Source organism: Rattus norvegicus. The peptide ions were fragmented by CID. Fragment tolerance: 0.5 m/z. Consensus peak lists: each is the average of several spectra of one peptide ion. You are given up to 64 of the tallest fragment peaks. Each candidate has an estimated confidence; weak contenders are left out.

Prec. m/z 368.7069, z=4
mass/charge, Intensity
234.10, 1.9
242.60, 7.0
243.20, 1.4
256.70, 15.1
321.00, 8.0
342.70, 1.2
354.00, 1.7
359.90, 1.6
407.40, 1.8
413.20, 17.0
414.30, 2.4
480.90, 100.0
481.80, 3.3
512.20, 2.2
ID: KVNAVFEWHITK
Confidence: fairly confident, 90%
Modifications: none | Formula: C70H106N18O17 | Residues the ladder does not order: K1-A4, F6-K12
Ion assignments: 480.90 is y7++, 413.20 is b4, 256.70 is b5++, 321.00 is y7+++ or b6-H2O++, 414.30 is b4 isotope, 512.20 is b5